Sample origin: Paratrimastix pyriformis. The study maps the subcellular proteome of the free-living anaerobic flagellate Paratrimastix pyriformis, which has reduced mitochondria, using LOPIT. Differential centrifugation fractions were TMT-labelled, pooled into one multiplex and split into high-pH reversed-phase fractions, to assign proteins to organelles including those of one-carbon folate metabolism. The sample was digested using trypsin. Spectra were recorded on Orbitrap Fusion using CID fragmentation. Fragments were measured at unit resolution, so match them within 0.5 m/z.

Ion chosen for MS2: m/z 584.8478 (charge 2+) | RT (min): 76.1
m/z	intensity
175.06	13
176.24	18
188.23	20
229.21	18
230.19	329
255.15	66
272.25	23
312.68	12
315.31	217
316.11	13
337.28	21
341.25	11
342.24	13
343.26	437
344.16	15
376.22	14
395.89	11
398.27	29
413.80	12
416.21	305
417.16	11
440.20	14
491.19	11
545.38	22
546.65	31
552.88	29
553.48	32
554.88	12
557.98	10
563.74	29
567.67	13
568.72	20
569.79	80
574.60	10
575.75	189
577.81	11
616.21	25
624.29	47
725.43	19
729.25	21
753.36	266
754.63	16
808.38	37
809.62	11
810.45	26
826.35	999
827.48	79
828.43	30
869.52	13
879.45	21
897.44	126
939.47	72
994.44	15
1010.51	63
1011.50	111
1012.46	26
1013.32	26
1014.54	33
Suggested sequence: [+229.1629]-LPLAEGSPR
Reliability: 99%
Competing matches: none close
Molecular formula: C49[13C]4H90N13[15N]O15; Calculated monoisotopic mass: 1167.6815 Da; Error: -0.4 ppm; From protein: 77 kDa echinoderm microtubule-associated protein (PAPYR_3190, A0ABQ8UN04); Taxon: Paratrimastix pyriformis; Precursor neutral mass: 1167.681 Da; Residues whose order the peaks leave open: none
Peak assignments:
175.06	13	y1
176.24	18	?
188.23	20	?
229.21	18	?
230.19	329	?
255.15	66	y2-NH3
272.25	23	y2
312.68	12	?
315.31	217	a1
316.11	13	?
337.28	21	?
341.25	11	?
342.24	13	?
343.26	437	b1
344.16	15	?
376.22	14	?
395.89	11	?
398.27	29	y4-H2O
413.80	12	?
416.21	305	y4
417.16	11	y4 isotope
440.20	14	?
491.19	11	?
545.38	22	?
546.65	31	?
552.88	29	?
553.48	32	b3
554.88	12	?
557.98	10	?
563.74	29	?
567.67	13	?
568.72	20	?
569.79	80	?
574.60	10	?
575.75	189	prec-H2O++
577.81	11	?
616.21	25	y6
624.29	47	b4
725.43	19	?
729.25	21	y7
753.36	266	b5
754.63	16	?
808.38	37	y8-H2O
809.62	11	?
810.45	26	b6
826.35	999	y8
827.48	79	y8 isotope
828.43	30	?
869.52	13	?
879.45	21	b7-H2O
897.44	126	b7
939.47	72	?
994.44	15	?
1010.51	63	?
1011.50	111	?
1012.46	26	?
1013.32	26	?
1014.54	33	?